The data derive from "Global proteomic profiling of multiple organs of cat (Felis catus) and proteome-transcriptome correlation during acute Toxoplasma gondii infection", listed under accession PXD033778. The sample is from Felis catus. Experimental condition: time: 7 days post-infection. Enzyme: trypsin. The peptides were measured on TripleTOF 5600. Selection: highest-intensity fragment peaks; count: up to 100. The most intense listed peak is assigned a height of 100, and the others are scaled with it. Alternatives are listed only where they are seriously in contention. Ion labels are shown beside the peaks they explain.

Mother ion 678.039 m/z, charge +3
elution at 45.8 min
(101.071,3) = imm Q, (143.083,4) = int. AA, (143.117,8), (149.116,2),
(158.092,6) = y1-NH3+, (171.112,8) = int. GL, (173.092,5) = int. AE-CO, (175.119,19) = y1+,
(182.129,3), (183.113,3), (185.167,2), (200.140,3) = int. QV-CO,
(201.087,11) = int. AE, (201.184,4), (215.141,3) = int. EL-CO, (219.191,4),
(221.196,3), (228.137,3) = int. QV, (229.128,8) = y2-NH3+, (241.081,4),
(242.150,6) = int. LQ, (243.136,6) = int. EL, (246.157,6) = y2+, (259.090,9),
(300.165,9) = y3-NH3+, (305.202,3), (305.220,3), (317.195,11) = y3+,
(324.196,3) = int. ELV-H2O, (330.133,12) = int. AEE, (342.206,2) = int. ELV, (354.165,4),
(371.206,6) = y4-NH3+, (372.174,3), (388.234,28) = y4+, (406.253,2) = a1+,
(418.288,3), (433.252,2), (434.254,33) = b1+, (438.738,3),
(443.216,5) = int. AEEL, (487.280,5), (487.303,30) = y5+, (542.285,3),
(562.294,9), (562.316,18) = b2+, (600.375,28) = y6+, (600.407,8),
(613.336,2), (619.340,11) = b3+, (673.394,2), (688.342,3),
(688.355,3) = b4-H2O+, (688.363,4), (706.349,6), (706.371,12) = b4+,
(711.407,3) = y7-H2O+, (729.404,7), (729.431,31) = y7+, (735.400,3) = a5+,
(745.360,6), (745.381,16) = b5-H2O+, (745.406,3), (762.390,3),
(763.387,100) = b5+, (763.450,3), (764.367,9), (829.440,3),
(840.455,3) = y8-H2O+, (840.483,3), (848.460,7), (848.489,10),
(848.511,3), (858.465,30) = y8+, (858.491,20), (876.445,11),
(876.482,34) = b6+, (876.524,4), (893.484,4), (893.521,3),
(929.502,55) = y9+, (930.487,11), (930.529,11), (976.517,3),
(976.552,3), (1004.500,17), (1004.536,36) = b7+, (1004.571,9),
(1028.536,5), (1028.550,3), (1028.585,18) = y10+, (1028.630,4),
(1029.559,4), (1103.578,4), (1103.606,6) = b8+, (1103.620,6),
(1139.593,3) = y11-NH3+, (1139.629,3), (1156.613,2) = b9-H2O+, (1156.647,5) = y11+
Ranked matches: {"[iTRAQ8plex]-EQGSGLQVAEELVAAAR": "99%"}
PTMs: an iTRAQ 8-plex tag on the N-terminus
Molecular formula: C79[13C]7H146N25[15N]O30
Bonds covered: 16 of 16
Organism: Felis catus
Neutral mass: 2031.095 Da
Residues whose order the peaks leave open: none